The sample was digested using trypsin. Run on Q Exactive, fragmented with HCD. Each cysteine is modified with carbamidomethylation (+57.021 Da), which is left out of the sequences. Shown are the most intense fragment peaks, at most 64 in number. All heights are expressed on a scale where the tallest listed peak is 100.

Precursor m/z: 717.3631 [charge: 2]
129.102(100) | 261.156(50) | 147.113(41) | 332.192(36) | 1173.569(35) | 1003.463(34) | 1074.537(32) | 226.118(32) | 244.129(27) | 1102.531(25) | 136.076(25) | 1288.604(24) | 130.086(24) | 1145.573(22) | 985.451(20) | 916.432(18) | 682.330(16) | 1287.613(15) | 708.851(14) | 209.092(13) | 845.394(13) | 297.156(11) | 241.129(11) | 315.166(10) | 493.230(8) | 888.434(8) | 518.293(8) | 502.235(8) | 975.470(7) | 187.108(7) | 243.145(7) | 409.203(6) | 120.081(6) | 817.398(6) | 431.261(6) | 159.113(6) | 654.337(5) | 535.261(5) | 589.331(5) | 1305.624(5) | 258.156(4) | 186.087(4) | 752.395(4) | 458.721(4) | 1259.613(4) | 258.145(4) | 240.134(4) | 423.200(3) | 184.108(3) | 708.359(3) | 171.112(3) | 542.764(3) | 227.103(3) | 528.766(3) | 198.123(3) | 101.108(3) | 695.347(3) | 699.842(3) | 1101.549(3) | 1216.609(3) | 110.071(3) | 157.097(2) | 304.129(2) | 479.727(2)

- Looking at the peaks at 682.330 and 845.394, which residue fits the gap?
  gap=163.064; residue=tyrosine (Y); residue mass=163.063

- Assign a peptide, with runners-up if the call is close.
  TRYNFYASVANK - 0.99

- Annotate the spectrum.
  101.108 (imm K) | 120.081 (imm F) | 129.102 (y1-H2O) | 130.086 (y1-NH3) | 136.076 (imm Y) | 147.113 (y1) | 159.113 (SV-CO internal) | 171.112 (VA internal) | 186.087 (AN internal) | 187.108 (SV internal) | 240.134 (ASV-H2O internal) | 241.129 (b2-NH3) | 243.145 (y2-H2O) | 244.129 (y2-NH3) | 258.145 (ASV internal) | 258.156 (b2) | 261.156 (y2) | 315.166 (y3-NH3) | 332.192 (y3) | 423.200 (b6++) | 431.261 (y4) | 458.721 (b7++) | 493.230 (b8-H2O++) | 502.235 (b8++) | 518.293 (y5) | 535.261 (b4) | 542.764 (b9-H2O++) | 589.331 (y6) | 654.337 (a5) | 682.330 (b5) | 708.359 (parent-H2O++) | 708.851 (parent-NH3++) | 752.395 (y7) | 817.398 (a6) | 845.394 (b6) | 888.434 (a7) | 916.432 (b7) | 975.470 (a8) | 985.451 (b8-H2O) | 1003.463 (b8) | 1074.537 (a9) | 1102.531 (b9) | 1145.573 (a10) | 1173.569 (b10) | 1259.613 (a11) | 1287.613 (b11)